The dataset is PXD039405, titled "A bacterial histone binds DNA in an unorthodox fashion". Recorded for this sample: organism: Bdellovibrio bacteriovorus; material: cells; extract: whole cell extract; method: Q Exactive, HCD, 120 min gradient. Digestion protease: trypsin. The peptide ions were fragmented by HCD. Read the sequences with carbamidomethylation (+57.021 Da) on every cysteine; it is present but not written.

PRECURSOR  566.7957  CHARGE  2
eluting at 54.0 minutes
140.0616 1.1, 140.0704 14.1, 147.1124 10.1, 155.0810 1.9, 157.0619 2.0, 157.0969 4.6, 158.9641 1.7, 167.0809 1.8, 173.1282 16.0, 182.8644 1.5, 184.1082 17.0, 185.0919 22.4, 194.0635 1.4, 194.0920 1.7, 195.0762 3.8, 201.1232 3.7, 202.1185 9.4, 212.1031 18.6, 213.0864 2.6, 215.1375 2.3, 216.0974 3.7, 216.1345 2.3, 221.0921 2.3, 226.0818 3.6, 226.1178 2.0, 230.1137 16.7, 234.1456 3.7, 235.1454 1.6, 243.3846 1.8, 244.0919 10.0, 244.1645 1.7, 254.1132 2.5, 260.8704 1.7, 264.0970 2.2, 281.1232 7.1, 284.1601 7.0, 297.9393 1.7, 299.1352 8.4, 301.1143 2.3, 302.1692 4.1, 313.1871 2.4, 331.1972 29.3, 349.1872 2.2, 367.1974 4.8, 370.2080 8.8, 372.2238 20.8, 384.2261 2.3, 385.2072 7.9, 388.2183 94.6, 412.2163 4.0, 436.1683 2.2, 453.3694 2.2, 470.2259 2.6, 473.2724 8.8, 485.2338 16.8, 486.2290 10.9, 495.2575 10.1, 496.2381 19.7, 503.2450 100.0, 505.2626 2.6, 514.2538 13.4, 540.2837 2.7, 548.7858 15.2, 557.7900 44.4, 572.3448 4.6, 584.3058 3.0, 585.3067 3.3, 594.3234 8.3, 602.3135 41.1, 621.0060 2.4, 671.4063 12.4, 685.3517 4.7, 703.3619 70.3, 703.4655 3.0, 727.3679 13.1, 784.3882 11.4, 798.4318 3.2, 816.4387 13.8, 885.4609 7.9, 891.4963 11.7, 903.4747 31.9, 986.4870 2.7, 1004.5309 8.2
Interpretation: QTSLTVN[Deamidated]GPSK (99%)
Mods: deamidation on N7; Explained intensity: 73%; Cleavages seen: 10 of 10; Source protein: Large ribosomal subunit protein uL6 (rplF, Q6MJ27); Residues: 129-139; Organism: Bdellovibrio bacteriovorus; Precursor neutral mass: 1131.577 Da; Stretches of unproven order: none
Fragment assignments: y1 147.1124, internal GP 155.0810, internal PS-CO 157.0969, internal PS-H2O 167.0809, internal SL-CO 173.1282, internal PS 185.0919, internal SL 201.1232, a2 202.1185, b2-H2O 212.1031, b2-NH3 213.0864, internal LT 215.1375, y2-H2O 216.1345, b2 230.1137, y2 234.1456, internal TSL-H2O 284.1601, b3-H2O 299.1352, internal TSL 302.1692, y3-H2O 313.1871, y3 331.1972, y4-H2O 370.2080, y4 388.2183, b4-H2O 412.2163, y5-H2O 485.2338, y5 503.2450, b5-NH3 514.2538, p-H2O 2+ 557.7900, y6-H2O 584.3058, y6 602.3135, y7-H2O 685.3517, y7 703.3619, b7-H2O 727.3679, b8-H2O 784.3882, y8-H2O 798.4318, y8 816.4387, y9-H2O 885.4609, y9 903.4747, b10 986.4870, y10 1004.5309